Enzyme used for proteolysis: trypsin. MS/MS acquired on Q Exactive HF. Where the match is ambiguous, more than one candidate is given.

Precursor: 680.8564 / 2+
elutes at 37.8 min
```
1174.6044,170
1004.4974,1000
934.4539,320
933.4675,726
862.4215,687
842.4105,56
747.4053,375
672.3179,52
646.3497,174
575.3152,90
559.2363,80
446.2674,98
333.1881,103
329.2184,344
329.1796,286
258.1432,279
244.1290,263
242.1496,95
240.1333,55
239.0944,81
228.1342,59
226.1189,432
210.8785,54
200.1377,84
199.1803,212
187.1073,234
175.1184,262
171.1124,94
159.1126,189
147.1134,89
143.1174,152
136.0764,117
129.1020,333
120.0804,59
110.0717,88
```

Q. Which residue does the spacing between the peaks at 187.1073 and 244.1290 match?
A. The separation is 57.0217, consistent with glycine (G) at residue mass 57.0215.

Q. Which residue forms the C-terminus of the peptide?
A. It is arginine (R).

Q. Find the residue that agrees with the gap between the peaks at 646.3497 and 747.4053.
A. The peaks are 101.0556 apart, matching threonine (T) with residue mass 101.0477.

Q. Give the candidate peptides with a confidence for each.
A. VSGLAADTAELSAR (confidence 99%)

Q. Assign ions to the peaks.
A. int GL-CO 143.1174, a2 159.1126, int GL 171.1124, y1 175.1184, b2 187.1073, b3-H2O 226.1189, int SGL-H2O 240.1333, int GLA 242.1496, b3 244.1290, int SGL 258.1432, int SGLA 329.1796, y3 333.1881, y4 446.2674, y5 575.3152, y6 646.3497, y7 747.4053, y8 862.4215, y9 933.4675, y10 1004.4974, y12 1174.6044